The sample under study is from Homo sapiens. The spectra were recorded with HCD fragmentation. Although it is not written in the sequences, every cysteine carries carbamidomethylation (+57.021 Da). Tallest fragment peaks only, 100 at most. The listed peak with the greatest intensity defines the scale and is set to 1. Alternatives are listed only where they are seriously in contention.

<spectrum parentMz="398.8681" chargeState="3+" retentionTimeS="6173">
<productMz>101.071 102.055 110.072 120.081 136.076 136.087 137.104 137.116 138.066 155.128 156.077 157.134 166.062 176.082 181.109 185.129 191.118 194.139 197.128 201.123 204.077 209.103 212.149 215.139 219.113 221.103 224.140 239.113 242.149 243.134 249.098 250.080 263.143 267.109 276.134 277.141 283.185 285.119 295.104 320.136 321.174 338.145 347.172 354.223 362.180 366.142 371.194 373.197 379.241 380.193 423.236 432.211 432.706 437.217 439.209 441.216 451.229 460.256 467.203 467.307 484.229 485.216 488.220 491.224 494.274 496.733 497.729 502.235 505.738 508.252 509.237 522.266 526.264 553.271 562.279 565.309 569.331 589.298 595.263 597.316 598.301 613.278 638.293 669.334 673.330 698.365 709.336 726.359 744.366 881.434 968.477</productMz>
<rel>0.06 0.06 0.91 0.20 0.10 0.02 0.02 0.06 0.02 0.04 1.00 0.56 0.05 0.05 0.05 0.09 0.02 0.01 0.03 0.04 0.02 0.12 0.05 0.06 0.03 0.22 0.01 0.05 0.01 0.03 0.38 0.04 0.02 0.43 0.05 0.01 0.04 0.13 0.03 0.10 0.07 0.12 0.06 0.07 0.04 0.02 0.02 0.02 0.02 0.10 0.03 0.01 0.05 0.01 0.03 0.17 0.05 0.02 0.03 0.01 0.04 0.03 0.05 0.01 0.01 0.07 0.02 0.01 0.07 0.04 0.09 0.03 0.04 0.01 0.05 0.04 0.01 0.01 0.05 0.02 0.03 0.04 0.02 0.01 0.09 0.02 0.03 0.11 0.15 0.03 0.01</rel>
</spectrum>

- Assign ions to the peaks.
  101.07 (imm Q) | 102.06 (imm E) | 110.07 (imm H) | 120.08 (imm F) | 138.07 (y1-H2O) | 156.08 (y1) | 157.13 (a2) | 181.11 (internal HA-CO) | 185.13 (b2) | 191.12 (internal AF-CO) | 209.10 (internal HA) | 215.14 (internal LE-CO) | 219.11 (internal AF) | 242.15 (internal QL) | 243.13 (internal LE) | 267.11 (y2-H2O) | 276.13 (internal FQ) | 285.12 (y2) | 320.14 (internal EHA-H2O) | 338.15 (internal EHA) | 347.17 (internal AFQ) | 371.19 (internal QLE) | 380.19 (y3-H2O) | 423.24 (a4) | 432.21 (y7-H2O²⁺) | 432.71 (y7-NH3²⁺) | 441.22 (y7²⁺) | 451.23 (b4) | 460.26 (internal AFQL) | 484.23 (internal HAFQ) | 485.22 (internal EHAF) | 494.27 (a5) | 496.73 (y8-H2O²⁺) | 505.74 (y8²⁺) | 508.25 (y4-H2O) | 509.24 (y4-NH3) | 522.27 (b5) | 526.26 (y4) | 553.27 (y9-H2O²⁺) | 562.28 (y9²⁺) | 669.33 (b6) | 673.33 (y5) | 726.36 (y6-H2O) | 744.37 (y6) | 881.43 (y7)

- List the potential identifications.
  ALEHAFQLEH
Certainty: confident